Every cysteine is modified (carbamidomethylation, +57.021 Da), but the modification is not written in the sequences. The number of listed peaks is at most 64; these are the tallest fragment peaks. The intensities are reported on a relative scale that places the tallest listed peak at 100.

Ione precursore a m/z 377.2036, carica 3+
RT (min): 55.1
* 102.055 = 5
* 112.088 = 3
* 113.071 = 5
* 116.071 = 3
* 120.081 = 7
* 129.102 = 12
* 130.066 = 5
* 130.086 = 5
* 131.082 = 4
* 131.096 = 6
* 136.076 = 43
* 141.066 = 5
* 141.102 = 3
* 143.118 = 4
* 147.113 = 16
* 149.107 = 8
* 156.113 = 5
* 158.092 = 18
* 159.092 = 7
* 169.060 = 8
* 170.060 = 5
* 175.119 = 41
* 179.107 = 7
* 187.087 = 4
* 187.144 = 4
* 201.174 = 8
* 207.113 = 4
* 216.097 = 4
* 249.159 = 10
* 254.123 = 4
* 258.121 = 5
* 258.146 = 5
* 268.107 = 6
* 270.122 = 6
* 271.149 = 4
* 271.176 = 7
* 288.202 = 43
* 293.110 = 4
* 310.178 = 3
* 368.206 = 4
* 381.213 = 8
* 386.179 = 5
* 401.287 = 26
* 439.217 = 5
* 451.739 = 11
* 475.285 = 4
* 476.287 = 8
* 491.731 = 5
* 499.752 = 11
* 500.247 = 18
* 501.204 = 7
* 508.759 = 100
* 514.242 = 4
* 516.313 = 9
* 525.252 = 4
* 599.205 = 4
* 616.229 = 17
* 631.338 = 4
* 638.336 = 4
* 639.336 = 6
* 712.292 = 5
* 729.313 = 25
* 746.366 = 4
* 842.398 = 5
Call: LNRDDDIIR
Conf.: confident
Formula: C46H80N16O17; Share of listed intensity explained: 53%; Bonds covered: 8 of 8; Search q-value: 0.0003; Residues the ladder does not order: none
Peak assignments: R-NH3 immonium (112.088) | y1-NH3 (158.092) | y1 (175.119) | internal-NR (271.149) | y2-NH3 (271.176) | y2 (288.202) | internal-NRD (386.179) | y3 (401.287) | y7++ (451.739) | y8-H2O++ (499.752) | y8-NH3++ (500.247) | internal-NRDD (501.204) | y8++ (508.759) | y4 (516.313) | y5 (631.338) | b6-NH3 (712.292) | b6 (729.313) | y6 (746.366) | b7 (842.398)

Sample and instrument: This one is from Physcomitrium patens. Protease used: trypsin. Mass spectrometer Q Exactive, fragmentation HCD.